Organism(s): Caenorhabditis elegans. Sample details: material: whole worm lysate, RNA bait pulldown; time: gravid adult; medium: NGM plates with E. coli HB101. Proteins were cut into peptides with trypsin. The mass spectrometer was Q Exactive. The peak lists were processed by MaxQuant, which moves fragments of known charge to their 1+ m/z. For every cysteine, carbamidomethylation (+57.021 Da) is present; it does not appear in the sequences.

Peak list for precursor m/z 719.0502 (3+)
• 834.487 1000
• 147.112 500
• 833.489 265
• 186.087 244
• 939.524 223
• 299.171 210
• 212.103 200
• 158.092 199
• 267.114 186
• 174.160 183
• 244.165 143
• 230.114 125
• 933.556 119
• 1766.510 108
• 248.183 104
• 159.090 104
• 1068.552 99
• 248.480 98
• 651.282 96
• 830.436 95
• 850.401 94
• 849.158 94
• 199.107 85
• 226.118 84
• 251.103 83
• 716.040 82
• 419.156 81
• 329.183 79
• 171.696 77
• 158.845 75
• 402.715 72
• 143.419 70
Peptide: NALPDHVQIVEPQEEVLPK (90%)
PTMs: none
Chemical formula: C96H155N25O31
Calculated monoisotopic mass: 2154.1321 Da
Error: -1.5 ppm
Matched intensity: 31%
Backbone bonds with an ion: 6 of 18
Observed mass: 2154.129 Da
Residues whose order the peaks leave open: N1-A2, P4-V10, P12-L17
Interpreted peaks: 147.11 y1, 158.09 a2, 186.09 b2, 244.17 y2, 299.17 b3, 939.52 y8, 1068.55 y9